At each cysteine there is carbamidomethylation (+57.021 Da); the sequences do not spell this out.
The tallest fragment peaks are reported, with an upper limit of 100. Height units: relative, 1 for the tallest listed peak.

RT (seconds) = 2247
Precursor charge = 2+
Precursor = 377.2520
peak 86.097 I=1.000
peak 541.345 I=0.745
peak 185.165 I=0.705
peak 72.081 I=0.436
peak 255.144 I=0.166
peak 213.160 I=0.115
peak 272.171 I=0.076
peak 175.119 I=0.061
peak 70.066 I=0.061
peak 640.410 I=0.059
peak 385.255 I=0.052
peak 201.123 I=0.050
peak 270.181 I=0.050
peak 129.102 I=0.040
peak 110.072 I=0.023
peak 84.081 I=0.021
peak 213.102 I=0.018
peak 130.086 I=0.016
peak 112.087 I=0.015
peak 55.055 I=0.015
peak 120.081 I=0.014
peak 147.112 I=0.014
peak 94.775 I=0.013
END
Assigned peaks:
  175.12 y1 +R
  272.17 y2 +P
  385.26 y3 +I
  541.35 y5 +GV
  640.41 y6 +V
  213.16 b2 +LV
  270.18 b3 +G
  255.14 y2-17
  185.17 a2
  70.07 imm(P)
  72.08 imm(V)
  86.10 imm(L/I)
  112.09 imm(R-17)
Possible identities: {"LVGVIPR": "99%"}
PTMs: none
Elemental formula: C35H64N10O8
Matched intensity: 94%
Cleavages seen: 6 of 6
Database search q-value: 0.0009
Observed mass: 752.489 Da
Order taken from the database: none

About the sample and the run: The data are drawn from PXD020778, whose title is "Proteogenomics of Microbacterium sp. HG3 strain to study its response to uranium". The biological material was derived from Microbacterium sp. Proteins were subjected to digestion with trypsin. Spectra from Q Exactive HF.